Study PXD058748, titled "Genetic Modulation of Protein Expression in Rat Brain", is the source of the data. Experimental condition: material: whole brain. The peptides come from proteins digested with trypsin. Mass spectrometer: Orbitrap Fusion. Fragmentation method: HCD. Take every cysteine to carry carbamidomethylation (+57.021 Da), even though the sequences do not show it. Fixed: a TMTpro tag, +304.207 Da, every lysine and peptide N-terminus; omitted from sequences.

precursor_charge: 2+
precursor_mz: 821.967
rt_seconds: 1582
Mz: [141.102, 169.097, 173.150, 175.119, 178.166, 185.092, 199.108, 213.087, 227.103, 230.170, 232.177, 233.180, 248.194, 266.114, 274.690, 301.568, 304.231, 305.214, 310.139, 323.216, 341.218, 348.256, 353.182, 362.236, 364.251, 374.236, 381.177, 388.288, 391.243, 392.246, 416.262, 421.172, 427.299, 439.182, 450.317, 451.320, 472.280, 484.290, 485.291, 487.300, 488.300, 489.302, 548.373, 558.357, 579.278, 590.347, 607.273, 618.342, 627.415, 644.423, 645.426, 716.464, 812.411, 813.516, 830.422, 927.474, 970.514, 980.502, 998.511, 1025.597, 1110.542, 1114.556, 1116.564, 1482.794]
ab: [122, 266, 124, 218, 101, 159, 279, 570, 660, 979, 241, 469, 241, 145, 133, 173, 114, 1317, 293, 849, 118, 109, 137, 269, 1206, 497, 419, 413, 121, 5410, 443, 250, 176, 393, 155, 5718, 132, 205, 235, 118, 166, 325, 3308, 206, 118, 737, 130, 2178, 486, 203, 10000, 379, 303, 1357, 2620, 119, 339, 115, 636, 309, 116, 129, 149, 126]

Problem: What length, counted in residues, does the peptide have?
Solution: A total of 10 residues.

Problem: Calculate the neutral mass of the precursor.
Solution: Neutral mass: 1641.919 Da; formula: (m/z − 1.00728) × 2.

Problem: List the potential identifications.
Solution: SPEPDPAPPK
Match probability: 99%

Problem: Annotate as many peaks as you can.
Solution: internal PA-CO at 141.102, internal PA at 169.097, internal PD-CO at 185.092, internal PE-CO at 199.108, internal PD at 213.087, internal PE at 227.103, whole tag at 305.214, internal PDP at 310.139, a1 at 364.251, internal PDPA at 381.177, b1 at 392.246, internal PEPD at 439.182, y1 at 451.320, b2 at 489.302, y2 at 548.373, a3 at 590.347, internal PEPDPA at 607.273, b3 at 618.342, y3-H2O at 627.415, y3 at 645.426, y4 at 716.464, b5-H2O at 812.411, y5 at 813.516, b5 at 830.422, b6 at 927.474, a7 at 970.514, b7-H2O at 980.502, b7 at 998.511, y7 at 1025.597

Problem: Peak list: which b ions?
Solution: b1, b2, b3, b5, b6 and b7.